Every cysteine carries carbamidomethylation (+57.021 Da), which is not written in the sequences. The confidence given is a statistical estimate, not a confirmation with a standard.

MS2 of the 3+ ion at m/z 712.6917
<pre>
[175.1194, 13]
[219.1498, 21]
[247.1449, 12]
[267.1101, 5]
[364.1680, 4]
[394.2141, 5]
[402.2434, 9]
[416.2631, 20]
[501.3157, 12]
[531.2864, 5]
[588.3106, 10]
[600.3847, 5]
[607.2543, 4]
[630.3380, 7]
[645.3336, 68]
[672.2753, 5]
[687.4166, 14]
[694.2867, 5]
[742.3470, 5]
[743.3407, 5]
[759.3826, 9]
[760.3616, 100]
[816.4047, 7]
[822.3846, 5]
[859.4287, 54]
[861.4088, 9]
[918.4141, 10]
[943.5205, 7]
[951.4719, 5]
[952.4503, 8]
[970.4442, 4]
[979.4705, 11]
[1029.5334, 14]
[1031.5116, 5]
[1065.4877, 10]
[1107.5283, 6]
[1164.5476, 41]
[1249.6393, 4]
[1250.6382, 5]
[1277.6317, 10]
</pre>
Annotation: y1 at 175.1194; y3 at 416.2631; y4 at 531.2864; y5 at 588.3106; y6 at 645.3336; y7 at 760.3616; y8 at 859.4287; y10 at 1029.5334; b2 at 247.1449; b3 at 394.2141; b5 at 630.3380; b6 at 759.3826; b7 at 816.4047; b8 at 979.4705; b9 at 1107.5283; b10 at 1164.5476; b11 at 1277.6317; y7-H2O at 742.3470; y7-NH3 at 743.3407; a2 at 219.1498; a8 at 951.4719; a11 at 1249.6393; internal-HE at 267.1101; a11 isotope at 1250.6382
ID: VFFVHEGYQGLVDGGDQIR 99%
PTMs: none; Formula: C97H142N26O29; Precursor mass error: +4.5 ppm; Matched intensity: 79%; Bonds covered: 15 of 18; Protein: ATP-dependent 6-phosphofructokinase (PFKM, A0A6J2CYR1); Residues: 119-137; Precursor neutral mass: 2135.053 Da

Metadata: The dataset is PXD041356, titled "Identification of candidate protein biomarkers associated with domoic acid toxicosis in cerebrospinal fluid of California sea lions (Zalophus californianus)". The biological material was derived from Zalophus californianus. Peptides were produced with trypsin as the protease. The peptides were measured on Orbitrap Fusion Lumos.